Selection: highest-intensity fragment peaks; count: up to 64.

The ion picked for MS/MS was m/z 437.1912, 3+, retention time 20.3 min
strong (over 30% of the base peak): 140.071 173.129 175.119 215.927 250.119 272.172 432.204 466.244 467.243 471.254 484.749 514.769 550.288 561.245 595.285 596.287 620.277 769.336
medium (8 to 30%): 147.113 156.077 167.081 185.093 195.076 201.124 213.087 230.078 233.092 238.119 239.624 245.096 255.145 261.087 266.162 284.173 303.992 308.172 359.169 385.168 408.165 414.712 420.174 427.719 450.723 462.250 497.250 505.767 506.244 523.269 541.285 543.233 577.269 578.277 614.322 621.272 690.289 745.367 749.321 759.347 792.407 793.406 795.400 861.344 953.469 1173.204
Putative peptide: SRDFNEEC(cam)PR
Estimated probability: 0.99
Molecular formula: C52H80N18O20S
Error: +0.1 ppm
Intensity explained: 21%
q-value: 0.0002
Species: Bos taurus
Neutral mass: 1308.552 Da
Order not shown by the fragments: S1-D3, F4-N5
Marked peaks: 175.12 y1; 255.15 y2-NH3; 272.17 y2; 359.17 b3; 432.20 y3; 543.23 y4-H2O; 561.25 y4; 620.28 b5; 690.29 y5; 749.32 b6; 861.34 b7-NH3

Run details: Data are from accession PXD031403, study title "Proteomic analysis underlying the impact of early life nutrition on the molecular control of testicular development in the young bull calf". The sample analysed here came from Bos taurus. The sample: material: testes parenchyma. Enzyme: trypsin. Spectra from Q Exactive, fragmentation method HCD.